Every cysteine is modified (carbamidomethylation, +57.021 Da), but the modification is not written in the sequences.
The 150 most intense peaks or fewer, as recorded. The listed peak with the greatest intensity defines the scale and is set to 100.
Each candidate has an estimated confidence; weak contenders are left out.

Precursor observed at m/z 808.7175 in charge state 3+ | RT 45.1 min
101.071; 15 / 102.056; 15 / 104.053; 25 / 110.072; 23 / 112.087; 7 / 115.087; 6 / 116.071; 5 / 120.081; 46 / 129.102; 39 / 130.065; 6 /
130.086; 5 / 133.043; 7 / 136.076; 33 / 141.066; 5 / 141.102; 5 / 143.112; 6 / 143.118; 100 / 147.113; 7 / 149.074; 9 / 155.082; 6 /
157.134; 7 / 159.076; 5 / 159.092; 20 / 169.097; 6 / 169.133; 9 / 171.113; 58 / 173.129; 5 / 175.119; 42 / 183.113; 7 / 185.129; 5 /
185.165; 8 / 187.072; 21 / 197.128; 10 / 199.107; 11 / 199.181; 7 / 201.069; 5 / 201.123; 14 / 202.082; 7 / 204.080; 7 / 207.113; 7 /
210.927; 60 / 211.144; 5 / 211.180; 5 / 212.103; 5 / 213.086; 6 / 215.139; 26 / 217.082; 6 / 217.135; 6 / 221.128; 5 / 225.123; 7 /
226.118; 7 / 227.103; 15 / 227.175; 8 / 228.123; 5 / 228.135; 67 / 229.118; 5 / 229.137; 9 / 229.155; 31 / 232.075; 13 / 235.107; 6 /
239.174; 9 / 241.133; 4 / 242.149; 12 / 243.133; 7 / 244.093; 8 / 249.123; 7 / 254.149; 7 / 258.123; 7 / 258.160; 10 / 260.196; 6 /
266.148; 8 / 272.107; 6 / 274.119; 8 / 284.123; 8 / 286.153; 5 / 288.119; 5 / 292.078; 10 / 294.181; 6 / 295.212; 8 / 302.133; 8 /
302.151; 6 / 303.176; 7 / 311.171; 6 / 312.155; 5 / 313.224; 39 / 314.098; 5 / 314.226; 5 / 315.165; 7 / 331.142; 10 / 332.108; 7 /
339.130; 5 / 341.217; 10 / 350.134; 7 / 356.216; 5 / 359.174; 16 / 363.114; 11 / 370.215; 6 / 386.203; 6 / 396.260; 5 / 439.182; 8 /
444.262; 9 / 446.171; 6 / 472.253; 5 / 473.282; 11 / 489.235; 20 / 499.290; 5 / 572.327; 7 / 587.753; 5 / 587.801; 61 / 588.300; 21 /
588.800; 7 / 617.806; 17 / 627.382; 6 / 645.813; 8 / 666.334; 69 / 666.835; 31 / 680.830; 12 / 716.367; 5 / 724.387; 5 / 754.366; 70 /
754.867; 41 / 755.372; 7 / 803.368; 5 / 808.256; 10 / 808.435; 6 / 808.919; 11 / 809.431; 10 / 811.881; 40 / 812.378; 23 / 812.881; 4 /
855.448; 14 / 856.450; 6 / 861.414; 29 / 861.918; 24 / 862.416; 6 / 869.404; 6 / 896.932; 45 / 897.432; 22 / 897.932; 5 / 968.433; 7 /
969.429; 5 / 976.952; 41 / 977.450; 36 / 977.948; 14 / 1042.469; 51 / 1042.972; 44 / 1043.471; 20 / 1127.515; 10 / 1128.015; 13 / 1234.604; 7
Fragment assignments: 101.071 imm(Q), 102.056 imm(E), 104.053 imm(M), 112.087 imm(R-NH3), 120.081 imm(F), 133.043 imm(C(cam)), 143.118 a2, 159.076 internal AD-CO, 171.113 b2, 175.119 y1, 187.072 internal AD, 202.082 internal NS, 204.080 internal CA-CO, 217.082 internal DT, 228.135 b3, 229.137 b3 isotope, 232.075 internal CA, 244.093 internal NE, 286.153 y2-NH3, 288.119 internal ADT, 292.078 internal MC, 302.151 internal GIM, 303.176 y2, 313.224 a4, 314.226 a4 isotope, 331.142 internal CAV, 341.217 b4, 363.114 internal MCA, 446.171 internal CAVD, 473.282 y4, 587.801 y10++, 588.300 y10++ isotope, 588.800 y10++ 2nd isotope, 680.830 y12++, 716.367 y6, 754.366 y13++, 754.867 y13++ isotope, 755.372 y13++ 2nd isotope, 803.368 y14-NH3++, 811.881 y14++, 812.378 y14++ isotope, 812.881 y14++ 2nd isotope, 855.448 y7-NH3, 856.450 y7-NH3 isotope, 861.414 y15++, 861.918 y15++ isotope, 862.416 y15++ 2nd isotope, 896.932 y16++, 897.432 y16++ isotope, 897.932 y16++ 2nd isotope, 968.433 y17-NH3++, 976.952 y17++, 977.450 y17++ isotope, 977.948 y17++ 2nd isotope, 1042.469 y18++, 1042.972 y18++ isotope, 1043.471 y18++ 2nd isotope, 1127.515 y20++, 1128.015 y20++ isotope
Sequences that fit:
#1 GLGIMCAVDFADTNSRNEAVQR (secure)
Modified residues: only the fixed ones; Elemental formula: C99H162N32O35S2; Precursor error: -0.6 ppm; Matched intensity: 58%; Backbone bonds with an ion: 14 of 21; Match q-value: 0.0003; Observed mass: 2423.131 Da; Residues whose order the peaks leave open: G1-L2, A11-D12, T13-R16, N17-E18, A19-V20

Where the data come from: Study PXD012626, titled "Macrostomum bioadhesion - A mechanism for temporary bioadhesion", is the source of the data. The sample is from Macrostomum lignano. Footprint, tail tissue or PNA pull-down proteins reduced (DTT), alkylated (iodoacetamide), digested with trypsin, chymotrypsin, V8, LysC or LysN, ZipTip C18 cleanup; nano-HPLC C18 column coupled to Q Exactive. The peptides come from proteins digested with trypsin. Fragmentation by HCD; spectra measured on Q Exactive.